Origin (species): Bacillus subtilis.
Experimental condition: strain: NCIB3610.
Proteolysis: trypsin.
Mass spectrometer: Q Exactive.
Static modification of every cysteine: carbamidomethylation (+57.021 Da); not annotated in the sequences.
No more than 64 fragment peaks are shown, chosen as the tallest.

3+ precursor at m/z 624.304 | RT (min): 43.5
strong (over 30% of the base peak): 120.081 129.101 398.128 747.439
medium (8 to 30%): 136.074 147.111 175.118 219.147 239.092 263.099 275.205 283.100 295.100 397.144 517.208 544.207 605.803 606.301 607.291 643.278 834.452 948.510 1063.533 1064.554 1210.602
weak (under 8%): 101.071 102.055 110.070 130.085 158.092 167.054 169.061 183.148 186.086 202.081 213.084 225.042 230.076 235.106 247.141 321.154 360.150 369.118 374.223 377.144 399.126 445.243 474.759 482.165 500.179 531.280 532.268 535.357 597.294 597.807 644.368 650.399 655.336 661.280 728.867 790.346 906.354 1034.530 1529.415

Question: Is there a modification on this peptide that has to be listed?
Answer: The answer is no.

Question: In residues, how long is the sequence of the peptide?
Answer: Residue count: 16.

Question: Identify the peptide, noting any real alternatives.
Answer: QGNDFVFDNSPDFLKK, high, 99%

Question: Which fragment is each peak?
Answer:
mz,ion
101.071,a1
120.081,F immonium
129.101,y1-H2O
130.085,y1-NH3
147.111,y1
158.092,a2
169.061,b2-NH3
186.086,b2
202.081,internal NS
213.084,internal PD
219.147,internal FV-CO
230.076,internal ND
235.106,internal DF-CO
247.141,internal FV
263.099,internal DF
275.205,y2
283.100,b3-NH3
360.150,internal PDF
374.223,y6 2+
377.144,internal NDF
397.144,b4-H2O
398.128,b4-NH3
474.759,y8 2+
532.268,y9 2+
535.357,y4
544.207,b5-H2O
597.294,y10-NH3 2+
605.803,y10 2+
606.301,y10 2+ iso1
643.278,b6-H2O
650.399,y5
655.336,y11 2+
661.280,b6
728.867,y12 2+
747.439,y6
790.346,b7-H2O
834.452,y7
906.354,b8-NH3
948.510,y8
1063.533,y9
1210.602,y10

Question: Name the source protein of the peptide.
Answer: Aldo-keto reductase IolS (iolS, P46336), residues 90 to 105.